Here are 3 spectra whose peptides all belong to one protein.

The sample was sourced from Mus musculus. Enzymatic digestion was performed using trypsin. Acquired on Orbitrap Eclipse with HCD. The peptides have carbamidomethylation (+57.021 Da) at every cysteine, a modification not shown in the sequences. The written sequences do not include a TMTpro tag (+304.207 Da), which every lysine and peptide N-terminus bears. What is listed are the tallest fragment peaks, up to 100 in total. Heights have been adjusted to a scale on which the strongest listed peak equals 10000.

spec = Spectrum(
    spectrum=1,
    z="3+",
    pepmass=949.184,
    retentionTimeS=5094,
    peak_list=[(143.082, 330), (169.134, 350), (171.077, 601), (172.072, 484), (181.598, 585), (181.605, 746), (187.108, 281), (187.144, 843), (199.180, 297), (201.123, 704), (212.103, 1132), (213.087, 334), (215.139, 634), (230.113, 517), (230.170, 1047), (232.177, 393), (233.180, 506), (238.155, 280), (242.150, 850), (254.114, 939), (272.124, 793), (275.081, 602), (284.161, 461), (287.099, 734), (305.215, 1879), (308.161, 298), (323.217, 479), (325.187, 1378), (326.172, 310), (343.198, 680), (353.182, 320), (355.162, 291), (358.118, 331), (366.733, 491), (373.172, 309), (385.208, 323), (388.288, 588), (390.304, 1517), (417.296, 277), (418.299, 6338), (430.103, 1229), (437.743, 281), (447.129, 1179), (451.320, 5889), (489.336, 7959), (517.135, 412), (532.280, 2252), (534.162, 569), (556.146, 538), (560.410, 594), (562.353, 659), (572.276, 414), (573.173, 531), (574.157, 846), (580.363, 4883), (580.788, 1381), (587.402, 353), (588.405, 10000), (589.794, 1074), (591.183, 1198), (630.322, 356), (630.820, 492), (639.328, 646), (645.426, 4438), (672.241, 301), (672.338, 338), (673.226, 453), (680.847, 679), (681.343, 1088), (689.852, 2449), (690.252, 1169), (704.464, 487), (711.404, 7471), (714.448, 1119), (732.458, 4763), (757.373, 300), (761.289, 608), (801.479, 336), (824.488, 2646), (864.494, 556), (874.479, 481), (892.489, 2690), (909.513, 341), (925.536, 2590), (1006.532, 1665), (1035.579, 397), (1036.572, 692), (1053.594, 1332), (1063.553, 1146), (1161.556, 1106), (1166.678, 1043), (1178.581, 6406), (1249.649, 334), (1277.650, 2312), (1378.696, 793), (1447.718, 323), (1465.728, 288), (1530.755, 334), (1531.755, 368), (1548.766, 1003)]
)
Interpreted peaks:
451.320,y1
580.363,y2
711.404,y3
824.488,y4
925.536,y5
1053.594,y6
1166.678,y7
418.299,b1
489.336,b2
588.405,b3
645.426,b4
732.458,b5
892.489,b6
1006.532,b7
1063.553,b8
1178.581,b9
1277.650,b10
1378.696,b11
1465.728,b12
562.353,y2-H2O
1035.579,y6-H2O
1036.572,y6-NH3
714.448,b5-H2O
874.479,b6-H2O
1161.556,b9-NH3
1447.718,b12-H2O
1548.766,b13-H2O
390.304,a1
560.410,a3
704.464,a5
864.494,a6
1249.649,a10
172.072,int NG
187.144,int TI-CO
201.123,int VT
212.103,int QT-H2O
215.139,int TI
230.113,int QT
242.150,int LQ
272.124,int GDV
275.081,int CN
287.099,int NGD
325.187,int LQT-H2O
343.198,int LQT
373.172,int GDVT
447.129,int CNGD
305.215,whole tag
Best hit: IAVGSCNGDVTSTILQTIMEK
Estimated probability: 0.99
Other contenders: none in contention

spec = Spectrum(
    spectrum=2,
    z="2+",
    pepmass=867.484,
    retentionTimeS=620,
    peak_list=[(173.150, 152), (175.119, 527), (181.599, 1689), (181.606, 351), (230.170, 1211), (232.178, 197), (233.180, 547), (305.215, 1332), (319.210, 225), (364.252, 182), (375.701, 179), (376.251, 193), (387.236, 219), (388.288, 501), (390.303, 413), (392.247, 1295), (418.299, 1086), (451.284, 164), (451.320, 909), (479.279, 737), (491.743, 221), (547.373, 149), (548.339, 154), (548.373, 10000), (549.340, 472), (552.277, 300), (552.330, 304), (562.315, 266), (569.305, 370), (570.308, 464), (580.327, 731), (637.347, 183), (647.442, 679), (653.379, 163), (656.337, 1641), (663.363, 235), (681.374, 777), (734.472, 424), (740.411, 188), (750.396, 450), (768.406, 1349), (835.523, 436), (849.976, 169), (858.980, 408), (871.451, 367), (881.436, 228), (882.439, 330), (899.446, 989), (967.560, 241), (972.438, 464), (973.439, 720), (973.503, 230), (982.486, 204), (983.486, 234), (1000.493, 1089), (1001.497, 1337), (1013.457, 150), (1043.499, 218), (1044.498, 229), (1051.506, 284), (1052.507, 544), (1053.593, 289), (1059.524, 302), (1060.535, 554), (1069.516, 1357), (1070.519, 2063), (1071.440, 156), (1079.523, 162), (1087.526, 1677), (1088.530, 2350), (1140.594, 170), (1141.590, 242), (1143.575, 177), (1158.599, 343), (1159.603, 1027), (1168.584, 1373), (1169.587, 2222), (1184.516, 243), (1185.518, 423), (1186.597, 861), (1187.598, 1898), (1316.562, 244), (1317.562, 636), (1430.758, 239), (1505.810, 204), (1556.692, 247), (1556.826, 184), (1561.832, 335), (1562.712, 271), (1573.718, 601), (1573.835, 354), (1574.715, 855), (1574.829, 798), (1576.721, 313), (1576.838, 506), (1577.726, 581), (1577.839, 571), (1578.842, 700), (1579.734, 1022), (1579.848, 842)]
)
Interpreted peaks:
451.320,y1
548.373,y2
647.442,y3
734.472,y4
835.523,y5
1053.593,y7
392.247,b1
479.279,b2
580.327,b3
681.374,b4
768.406,b5
899.446,b6
1000.493,b7
1087.526,b8
1186.597,b9
569.305,y8-NH3²⁺
562.315,b3-H2O
663.363,b4-H2O
750.396,b5-H2O
881.436,b6-H2O
982.486,b7-H2O
1069.516,b8-H2O
1168.584,b9-H2O
364.252,a1
451.284,a2
552.330,a3
653.379,a4
740.411,a5
871.451,a6
1059.524,a8
1158.599,a9
305.215,whole tag
983.486,b7-H2O iso1
1001.497,b7 iso1
Best hit: SSTTSMTSVPK
Estimated probability: 0.99
Other contenders: none in contention

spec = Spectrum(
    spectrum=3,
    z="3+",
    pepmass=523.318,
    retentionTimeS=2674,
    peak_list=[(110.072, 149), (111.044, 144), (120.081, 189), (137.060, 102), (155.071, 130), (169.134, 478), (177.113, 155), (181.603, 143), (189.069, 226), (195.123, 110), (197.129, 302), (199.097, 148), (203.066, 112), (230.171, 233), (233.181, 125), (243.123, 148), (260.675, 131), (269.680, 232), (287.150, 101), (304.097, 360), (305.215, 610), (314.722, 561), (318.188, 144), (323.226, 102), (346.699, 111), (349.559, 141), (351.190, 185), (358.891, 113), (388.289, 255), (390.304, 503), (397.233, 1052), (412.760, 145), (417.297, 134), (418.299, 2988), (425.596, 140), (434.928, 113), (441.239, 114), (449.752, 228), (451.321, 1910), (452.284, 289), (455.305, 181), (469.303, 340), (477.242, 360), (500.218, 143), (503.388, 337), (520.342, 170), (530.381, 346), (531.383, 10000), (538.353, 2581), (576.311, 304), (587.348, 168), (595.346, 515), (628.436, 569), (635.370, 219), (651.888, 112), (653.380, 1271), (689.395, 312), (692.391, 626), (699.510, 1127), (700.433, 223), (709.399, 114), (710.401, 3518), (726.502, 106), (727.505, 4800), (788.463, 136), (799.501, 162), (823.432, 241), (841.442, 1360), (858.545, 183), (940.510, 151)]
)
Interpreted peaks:
451.321,y1
538.353,y2
269.680,y2²⁺
653.380,y3
710.401,y4
841.442,y5
940.510,y6
418.299,b1
531.383,b2
628.436,b3
727.505,b4
858.545,b5
520.342,y2-H2O
260.675,y2-H2O²⁺
635.370,y3-H2O
318.188,y3-H2O²⁺
692.391,y4-H2O
346.699,y4-H2O²⁺
823.432,y5-H2O
390.304,a1
503.388,a2
699.510,a4
169.134,int PV-CO
189.069,int MG
197.129,int PV
203.066,int DS
304.097,int MGD
500.218,int PVMGD
305.215,whole tag
Best hit: LLPVMGDSK
Estimated probability: 0.99
Other contenders: none in contention

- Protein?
  26S proteasome non-ATPase regulatory subunit 2 (Psmd2, Q8VDM4).

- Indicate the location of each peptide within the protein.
  SSTTSMTSVPK (84-94), LLPVMGDSK (501-509), IAVGSCNGDVTSTILQTIMEK (525-545).

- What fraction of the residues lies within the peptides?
  The peptides include 41 of the 908 residues of the protein (5%).